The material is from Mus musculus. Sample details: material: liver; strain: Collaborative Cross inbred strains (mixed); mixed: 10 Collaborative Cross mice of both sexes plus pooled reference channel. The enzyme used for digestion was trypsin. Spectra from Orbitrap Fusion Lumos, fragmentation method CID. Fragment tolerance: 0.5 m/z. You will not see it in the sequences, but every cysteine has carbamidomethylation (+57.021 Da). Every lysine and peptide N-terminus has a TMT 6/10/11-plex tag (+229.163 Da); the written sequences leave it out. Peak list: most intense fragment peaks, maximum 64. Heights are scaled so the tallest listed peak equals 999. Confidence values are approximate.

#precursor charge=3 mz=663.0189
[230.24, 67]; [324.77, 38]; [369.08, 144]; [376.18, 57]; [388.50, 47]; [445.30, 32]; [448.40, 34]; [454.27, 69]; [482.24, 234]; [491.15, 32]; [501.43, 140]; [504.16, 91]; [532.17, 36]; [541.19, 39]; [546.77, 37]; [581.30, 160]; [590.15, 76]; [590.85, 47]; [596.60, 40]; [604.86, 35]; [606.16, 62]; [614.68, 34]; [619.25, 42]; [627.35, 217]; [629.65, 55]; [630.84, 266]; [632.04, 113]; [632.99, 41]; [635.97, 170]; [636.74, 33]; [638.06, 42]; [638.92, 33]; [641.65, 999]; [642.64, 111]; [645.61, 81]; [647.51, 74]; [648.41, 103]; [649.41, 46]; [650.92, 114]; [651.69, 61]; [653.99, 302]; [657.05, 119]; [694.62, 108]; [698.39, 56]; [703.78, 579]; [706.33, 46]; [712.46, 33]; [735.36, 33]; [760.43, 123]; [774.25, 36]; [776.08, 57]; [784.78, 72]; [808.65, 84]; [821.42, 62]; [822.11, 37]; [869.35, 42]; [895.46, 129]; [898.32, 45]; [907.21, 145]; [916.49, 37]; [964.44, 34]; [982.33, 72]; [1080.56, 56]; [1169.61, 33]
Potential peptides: {"VTAM[+15.9949]QMGQSNLVLGHR": "strong", "VTAMQM[+15.9949]GQSNLVLGHR": "very weak"}
Monoisotopic mass: 1986.0342 Da
Mass error: +0.3 ppm
Bonds covered: 11 of 15
Neutral mass: 1986.035 Da
Residues whose order the peaks leave open: V1-A3, Q5-M6, G14-H15
Assigned peaks (top candidate):
  369.08 y3
  448.40 y8++
  482.24 y4
  501.43 b3
  546.77 b8++
  581.30 y5
  647.51 b10++
  648.41 b4
  649.41 b4 isotope
  657.05 precursor-H2O+++
  694.62 y6 or b11-H2O++
  703.78 b11++
  808.65 y7
  895.46 y8
  907.21 b15++
  964.44 b7
  1080.56 y10